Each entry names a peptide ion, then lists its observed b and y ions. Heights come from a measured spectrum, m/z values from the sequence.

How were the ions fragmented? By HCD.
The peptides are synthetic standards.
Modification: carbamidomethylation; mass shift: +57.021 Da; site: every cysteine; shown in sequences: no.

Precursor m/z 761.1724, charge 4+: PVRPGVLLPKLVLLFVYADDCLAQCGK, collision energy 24
147.113 / 0.05 <y1+>
197.128 / 0.02 <b2+>
204.134 / 0.14 <y2+>
338.676 / 0.02 <y6++>
360.232 / 0.02 <b7++>
364.165 / 0.35 <y3+>
416.774 / 0.02 <b8++>
418.691 / 0.08 <y7++>
476.205 / 0.06 <y8++>
492.223 / 0.32 <y4+>
533.718 / 0.05 <y9++>
548.364 / 0.09 <b15+++>
563.261 / 0.50 <y5+>
569.237 / 0.11 <y10++>
581.387 / 0.17 <b16+++>
635.741 / 0.13 <b17+++>
650.768 / 0.18 <y11++>
659.420 / 0.09 <b18+++>
676.345 / 0.21 <y6+>
691.966 / 0.04 <b13++>
736.105 / 0.08 <b20+++>
737.383 / 0.02 <y19+++>
748.508 / 0.16 <b14++>
789.448 / 0.04 <b21+++>
822.042 / 0.46 <b15++>
827.143 / 0.03 <b22+++>
836.375 / 0.13 <y7+>
871.576 / 1.00 <b16++>
951.402 / 0.13 <y8+>
953.108 / 0.21 <b17++>
988.627 / 0.11 <b18++>
1046.140 / 0.05 <b19++>
1066.429 / 0.25 <y9+>
1103.654 / 0.08 <b20++>
1137.466 / 0.15 <y10+>
1183.669 / 0.06 <b21++>
1300.530 / 0.09 <y11+>

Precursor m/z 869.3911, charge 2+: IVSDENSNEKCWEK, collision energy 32
147.113 / 0.20 <y1+>
213.160 / 0.56 <b2+>
276.155 / 0.17 <y2+>
300.192 / 0.07 <b3+>
415.219 / 0.08 <b4+>
462.235 / 0.19 <y3+>
540.743 / 0.03 <y8++>
544.261 / 0.05 <b5+>
597.764 / 0.10 <y9++>
622.265 / 0.40 <y4+>
658.304 / 0.04 <b6+>
662.285 / 0.24 <y10++>
719.799 / 0.22 <y11++>
745.336 / 0.03 <b7+>
750.360 / 0.24 <y5+>
763.315 / 1.00 <y12++>
812.849 / 0.39 <y13++>
879.403 / 0.13 <y6+>
988.422 / 0.05 <b9+>
993.446 / 0.16 <y7+>
1080.478 / 0.26 <y8+>
1116.517 / 0.01 <b10+>
1194.521 / 0.27 <y9+>
1276.547 / 0.04 <b11+>
1323.563 / 0.13 <y10+>
1438.590 / 0.08 <y11+>
1462.627 / 0.01 <b12+>
1525.622 / 0.37 <y12+>
1591.669 / 0.01 <b13+>

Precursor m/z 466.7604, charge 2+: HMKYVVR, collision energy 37
175.119 / 0.65 <y1+>
269.107 / 0.51 <b2+>
274.187 / 0.06 <y2+>
373.256 / 0.05 <y3+>
536.319 / 0.35 <y4+>
664.414 / 1.00 <y5+>
795.455 / 0.94 <y6+>

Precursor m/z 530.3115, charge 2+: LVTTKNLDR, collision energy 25
175.119 / 0.15 <y1+>
213.160 / 0.24 <b2+>
290.146 / 0.01 <y2+>
314.207 / 0.05 <b3+>
323.188 / 0.02 <y5++>
373.711 / 0.03 <y6++>
403.230 / 0.02 <y3+>
415.255 / 0.01 <b4+>
424.235 / 1.00 <y7++>
473.769 / 0.20 <y8++>
517.273 / 0.18 <y4+>
543.350 / 0.02 <b5+>
645.368 / 0.11 <y5+>
657.393 / 0.01 <b6+>
746.416 / 0.17 <y6+>
770.477 / 0.01 <b7+>
847.463 / 0.60 <y7+>
885.504 / 0.10 <b8+>
946.532 / 0.02 <y8+>

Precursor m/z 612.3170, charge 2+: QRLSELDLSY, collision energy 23
182.081 / 0.52 <y1+>
269.113 / 0.89 <y2+>
285.167 / 0.03 <b2+>
382.197 / 0.06 <y3+>
421.722 / 0.29 <b7++>
478.264 / 0.39 <b8++>
521.780 / 0.50 <b9++>
614.326 / 0.09 <b5+>
727.410 / 0.19 <b6+>
842.437 / 0.76 <b7+>
955.521 / 1.00 <b8+>
1042.553 / 0.40 <b9+>

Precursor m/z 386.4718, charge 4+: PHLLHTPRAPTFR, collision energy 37
175.119 / 0.98 <y1+>
235.119 / 1.00 <b2+>
260.648 / 0.03 <y4++>
266.154 / 0.02 <b7+++>
299.677 / 0.07 <b5++>
322.187 / 0.12 <y2+>
348.203 / 0.25 <b3+>
361.533 / 0.02 <y9+++>
374.217 / 0.08 <y6++>
374.217 / 0.08 <b10+++>
422.743 / 0.67 <y7++>
423.235 / 0.42 <y3+>
461.287 / 0.09 <b4+>
473.267 / 0.22 <y8++>
520.288 / 0.33 <y4+>
541.796 / 0.14 <y9++>
591.325 / 0.37 <y5+>
598.338 / 0.31 <y10++>
598.346 / 0.31 <b5+>
654.880 / 0.17 <y11++>
699.394 / 0.02 <b6+>

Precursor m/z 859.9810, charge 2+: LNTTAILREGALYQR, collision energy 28
175.119 / 1.00 <y1+>
228.134 / 0.31 <b2+>
303.178 / 0.13 <y2+>
329.182 / 0.12 <b3+>
466.241 / 0.22 <y3+>
501.267 / 0.17 <b5+>
553.309 / 0.14 <y9++>
579.325 / 0.14 <y4+>
609.851 / 0.08 <y10++>
614.351 / 0.20 <b6+>
645.370 / 0.21 <y11++>
707.383 / 0.79 <y6+>
746.418 / 0.24 <y13++>
836.426 / 0.48 <y7+>
883.536 / 0.33 <b8+>
1012.579 / 0.50 <b9+>
1140.637 / 0.20 <b11+>
1253.721 / 0.43 <b12+>
1416.785 / 0.33 <b13+>
1544.843 / 0.67 <b14+>

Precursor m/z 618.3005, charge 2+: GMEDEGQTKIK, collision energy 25
147.113 / 0.43 <y1+>
189.069 / 0.67 <b2+>
260.197 / 0.21 <y2+>
318.112 / 0.16 <b3+>
388.292 / 0.11 <y3+>
402.235 / 0.07 <y7++>
433.139 / 0.25 <b4+>
459.748 / 0.23 <y8++>
489.340 / 0.15 <y4+>
524.269 / 1.00 <y9++>
562.181 / 0.15 <b5+>
589.790 / 0.23 <y10++>
617.398 / 0.11 <y5+>
674.420 / 0.66 <y6+>
747.261 / 0.07 <b7+>
803.462 / 0.53 <y7+>
848.309 / 0.04 <b8+>
918.489 / 0.78 <y8+>
976.404 / 0.11 <b9+>
1047.532 / 0.72 <y9+>
1089.488 / 0.43 <b10+>

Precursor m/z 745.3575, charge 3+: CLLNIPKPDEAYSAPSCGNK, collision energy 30
131.081 / 0.03 <y2++>
147.113 / 0.12 <y1+>
274.122 / 0.05 <b2+>
318.177 / 0.05 <y3+>
331.650 / 0.27 <y6++>
367.169 / 0.05 <y7++>
387.206 / 0.03 <b3+>
478.208 / 0.07 <y4+>
501.249 / 0.40 <b4+>
565.240 / 0.07 <y5+>
614.333 / 0.21 <b5+>
662.293 / 1.00 <y6+>
698.296 / 0.16 <y13++>
707.855 / 0.04 <b12++>
733.330 / 0.25 <y7+>
762.343 / 0.11 <y14++>
810.870 / 0.67 <y15++>
820.362 / 0.44 <y8+>
867.412 / 0.42 <y16++>
983.425 / 0.17 <y9+>
1054.462 / 0.04 <y10+>
1251.640 / 0.09 <b11+>
1395.584 / 0.23 <y13+>

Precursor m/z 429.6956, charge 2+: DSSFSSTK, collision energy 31
147.113 / 0.90 <y1+>
203.066 / 0.30 <b2+>
248.160 / 0.28 <y2+>
335.193 / 0.44 <y3+>
422.225 / 0.88 <y4+>
569.293 / 0.80 <y5+>
656.325 / 1.00 <y6+>
743.357 / 0.05 <y7+>

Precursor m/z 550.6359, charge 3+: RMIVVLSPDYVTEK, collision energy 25
147.113 / 0.06 <y1+>
201.120 / 0.09 <b3++>
300.189 / 0.08 <b5++>
356.731 / 0.09 <b6++>
377.203 / 0.07 <y3+>
400.247 / 0.18 <b7++>
401.233 / 0.03 <b3+>
426.211 / 0.87 <y7++>
469.727 / 0.34 <y8++>
476.271 / 0.02 <y4+>
500.301 / 0.36 <b4+>
526.269 / 0.03 <y9++>
599.370 / 1.00 <b5+>
639.335 / 0.10 <y5+>
712.454 / 0.51 <b6+>
752.397 / 0.07 <b13++>
754.362 / 0.14 <y6+>
799.486 / 0.37 <b7+>
851.415 / 0.94 <y7+>
938.447 / 0.47 <y8+>
1051.531 / 0.12 <y9+>